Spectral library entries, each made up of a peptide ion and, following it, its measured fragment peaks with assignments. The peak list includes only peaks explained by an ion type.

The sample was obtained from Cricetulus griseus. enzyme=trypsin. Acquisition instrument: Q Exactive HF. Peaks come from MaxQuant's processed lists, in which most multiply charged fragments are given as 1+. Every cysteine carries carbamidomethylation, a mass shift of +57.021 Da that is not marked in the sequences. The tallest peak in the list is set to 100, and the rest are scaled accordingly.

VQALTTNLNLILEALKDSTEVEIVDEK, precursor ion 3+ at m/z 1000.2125
1817.903[18.7] y_16+,
1575.786[20.8] y_14+,
1504.766[13.8] y_13+,
1486.744[34.1] y_13-H2O+,
1391.679[34.0] y_12+,
1263.581[33.9] y_11+,
1148.559[15.4] y_10+,
831.445[11.0] y_7+,
744.376[10.8] y_13-NH3++,
732.382[11.9] y_6+,
603.330[20.3] y_5+,
490.250[26.0] y_4+,
391.182[18.1] y_3+,
341.218[9.0] int. LNL,
313.186[8.7] int. QAL,
299.171[97.4] b_3+,
282.146[9.2] b_3-NH3+,
276.155[19.4] y_2+,
258.144[15.6] y_2-H2O+,
228.134[100.0] b_2+,
211.107[41.5] b_2-NH3+,
200.138[9.2] a_2+,
200.103[8.3] int. QA,
147.112[7.8] y_1+
Certainty: firm, 99%

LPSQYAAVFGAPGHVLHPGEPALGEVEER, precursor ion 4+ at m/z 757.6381
2198.099[25.7] y_21+,
2051.031[19.7] y_20+,
1922.969[57.1] y_18+,
1825.917[6.8] y_17+,
1631.827[7.2] y_15+,
1532.768[14.0] y_14+,
1495.769[7.2] b_15+,
1419.682[15.5] y_13+,
1282.626[75.6] y_12+,
1185.576[14.9] y_11+,
999.510[100.0] y_9+,
902.456[20.4] y_8+,
831.424[39.9] y_7+,
830.440[15.8] b_8+,
731.373[18.6] b_7+,
718.337[55.3] y_6+,
700.332[7.2] y_6-H2O+,
661.315[9.0] y_5+,
641.352[24.0] int. PGHVLH,
547.253[7.9] int. PSQYA,
532.273[16.9] y_4+,
504.293[14.0] int. PGHVL,
476.214[7.4] int. PSQY,
391.208[12.8] int. PGHV,
313.150[11.5] int. PSQ,
304.162[20.8] y_2+,
292.138[8.8] int. PGH,
284.124[18.1] int. PGE,
216.098[6.9] int. SQ,
175.119[14.0] y_1+,
169.097[8.9] int. AP,
155.081[9.4] int. PG
Certainty: firm, 99%

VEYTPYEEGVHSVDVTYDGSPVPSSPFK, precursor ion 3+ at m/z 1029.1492
2857.315[3.9] y_26+,
2694.237[4.9] y_25+,
2593.203[31.4] y_24+,
2575.188[8.4] y_24-H2O+,
1918.927[7.8] y_18+,
1781.858[11.4] y_17+,
1694.812[3.7] y_16+,
1595.756[13.3] y_15+,
1480.734[8.0] y_14+,
1381.660[20.7] y_13+,
1295.584[11.6] b_24-H2O++,
1280.614[17.0] y_12+,
1212.551[12.9] b_22++,
1117.549[20.1] y_11+,
1002.523[40.1] y_10+,
945.502[7.7] y_9+,
858.472[42.7] y_8+,
675.295[4.5] int. PYEEGV,
662.350[100.0] y_6+,
644.341[6.8] y_6-H2O+,
565.297[3.9] y_5+,
519.207[5.0] int. PYEE,
493.228[8.1] b_4+,
478.266[9.9] y_4+,
475.218[3.9] b_4-H2O+,
439.192[4.5] int. HSVD,
392.180[13.8] b_3+,
391.233[27.1] y_3+,
390.165[7.6] int. PYE,
293.113[3.5] int. EY,
275.102[4.4] int. EY-H2O,
265.118[19.5] int. YT,
261.122[5.5] int. PY,
247.107[4.1] int. YT-H2O,
245.128[3.9] int. PF,
237.123[12.2] int. YT-CO,
233.128[5.9] int. PY-CO,
229.118[52.8] b_2+,
217.133[3.9] int. PF-CO,
201.123[35.5] a_2+
Certainty: firm, 99%

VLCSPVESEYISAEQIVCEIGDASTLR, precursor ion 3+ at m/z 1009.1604
1346.620[9.2] b_12-H2O+,
1333.682[21.0] y_12+,
1277.600[14.3] b_11+,
1220.592[75.8] y_11+,
1202.579[8.4] y_11-H2O+,
1164.519[19.0] b_10+,
1121.524[82.5] y_10+,
1104.502[11.8] y_10-NH3+,
1001.462[25.1] b_9+,
961.488[37.5] y_9+,
832.453[43.5] y_8+,
785.389[8.4] b_7+,
719.367[100.0] y_7+,
662.349[34.3] y_6+,
547.320[75.0] y_5+,
476.282[29.1] y_4+,
416.177[9.7] int. SAEQ,
389.250[21.6] y_3+,
373.189[11.4] b_3+,
326.170[13.7] int. PVE,
290.079[12.8] int. CE,
288.117[9.1] int. SAE,
258.108[13.1] int. EQ,
240.097[14.8] int. EQ-H2O,
213.159[10.4] b_2+,
201.123[10.6] int. IS,
201.087[8.9] int. AE,
197.128[9.2] int. PV,
187.071[13.7] int. DA,
185.164[10.8] a_2+,
175.119[30.1] y_1+,
169.133[9.0] int. PV-CO,
159.076[16.3] int. SA
Certainty: good, 90%